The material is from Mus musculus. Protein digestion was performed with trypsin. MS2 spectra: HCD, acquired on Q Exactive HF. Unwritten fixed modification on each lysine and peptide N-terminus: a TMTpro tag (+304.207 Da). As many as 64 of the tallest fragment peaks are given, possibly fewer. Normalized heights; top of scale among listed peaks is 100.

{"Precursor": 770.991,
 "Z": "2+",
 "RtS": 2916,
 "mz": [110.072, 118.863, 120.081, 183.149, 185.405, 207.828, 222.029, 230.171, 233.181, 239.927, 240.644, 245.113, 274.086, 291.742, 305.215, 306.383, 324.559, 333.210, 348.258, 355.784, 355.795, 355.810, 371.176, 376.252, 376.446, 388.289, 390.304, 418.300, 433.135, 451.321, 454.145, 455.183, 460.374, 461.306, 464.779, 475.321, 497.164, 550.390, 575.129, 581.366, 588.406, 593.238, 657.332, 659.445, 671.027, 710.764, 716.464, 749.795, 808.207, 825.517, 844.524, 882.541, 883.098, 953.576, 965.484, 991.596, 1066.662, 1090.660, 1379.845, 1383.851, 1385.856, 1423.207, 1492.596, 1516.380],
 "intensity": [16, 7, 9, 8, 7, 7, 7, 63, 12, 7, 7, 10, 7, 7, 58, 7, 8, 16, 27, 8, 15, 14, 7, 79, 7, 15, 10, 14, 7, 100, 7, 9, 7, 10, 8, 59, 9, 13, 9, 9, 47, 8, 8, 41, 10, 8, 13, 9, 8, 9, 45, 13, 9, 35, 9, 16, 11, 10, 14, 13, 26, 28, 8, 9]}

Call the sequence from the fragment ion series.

The precursor m/z of 770.991 at charge 2+ translates to a neutral mass of 1539.967 Da.

The y ladder begins at 19.018 (water plus a proton) and is read from the C-terminus:
y1 451.321: +432.303 = K(+304.21)
y2 550.390: +99.069 = V
y4 825.517: +275.127 = a gap consistent with F + Q
y5 882.541: +57.024 = G
y6 953.576: +71.035 = A
y7 1066.662: +113.086 = L/I
Final y -> MH+: 474.31 = a gap consistent with A + V, or G + L/I, after taking off the terminal +304.21

For the b series, read from the N-terminus and start from a proton (1.007):
b1 376.252: +375.245 = A with the terminal +304.21
b2 475.321: +99.069 = V
b3 588.406: +113.085 = L/I
b4 659.445: +71.039 = A
b5 716.464: +57.019 = G
b6 844.524: +128.060 = Q
b7 991.596: +147.072 = F
b8 1090.660: +99.064 = V
The gap from the last b ion to the whole peptide (MH+, less water) is 432.30, which corresponds to K(+304.21)

The assignment is AVLAGQFVK, and calculation gives its mass as 1539.963 Da. The masses do not tell L from I, so that choice is not read from the ladders.

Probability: 0.99
Labelled peaks:
- 451.321: y1 +K
- 550.390: y2 +V
- 825.517: y4 +QF
- 882.541: y5 +G
- 953.576: y6 +A
- 1066.662: y7 +L
- 376.252: b1 +A
- 475.321: b2 +V
- 588.406: b3 +L
- 659.445: b4 +A
- 716.464: b5 +G
- 844.524: b6 +Q
- 991.596: b7 +F
- 1090.660: b8 +V
- 348.258: a1
- 120.081: imm(F)
- 305.215: intact tag